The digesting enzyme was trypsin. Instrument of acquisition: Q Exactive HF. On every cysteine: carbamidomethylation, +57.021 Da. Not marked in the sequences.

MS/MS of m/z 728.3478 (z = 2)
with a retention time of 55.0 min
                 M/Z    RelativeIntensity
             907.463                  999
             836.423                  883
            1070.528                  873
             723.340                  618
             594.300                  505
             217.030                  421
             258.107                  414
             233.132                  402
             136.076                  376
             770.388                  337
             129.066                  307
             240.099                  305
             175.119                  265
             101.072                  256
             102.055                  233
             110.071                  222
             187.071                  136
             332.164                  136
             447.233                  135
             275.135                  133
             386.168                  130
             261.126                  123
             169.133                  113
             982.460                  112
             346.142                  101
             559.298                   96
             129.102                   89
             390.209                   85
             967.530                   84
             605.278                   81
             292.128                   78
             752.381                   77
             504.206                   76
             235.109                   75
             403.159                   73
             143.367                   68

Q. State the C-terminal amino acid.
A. It is arginine (R).

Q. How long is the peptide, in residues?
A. 13 residues in total.

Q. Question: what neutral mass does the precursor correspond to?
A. With 1.00728 as the proton mass, (m/z − 1.00728) × 2 = 1454.681 Da.

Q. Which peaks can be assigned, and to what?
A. 175.119 y1, 390.209 y3, 447.233 y4, 594.300 y5, 723.340 y6, 836.423 y7, 907.463 y8, 1070.528 y9, 129.066 b2, 258.107 b3, 386.168 b4, 240.099 b3-H2O, 101.072 a2, 187.071 internal GE, 235.109 internal YA, 292.128 internal QY, 102.055 imm E, 136.076 imm Y

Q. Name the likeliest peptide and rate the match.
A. AGEQYALEFGSQR
P(correct): 0.99
Lower-ranked matches: n/a

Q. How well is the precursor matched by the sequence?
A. That is an error of +1.4 ppm, since the calculated m/z is 728.3468.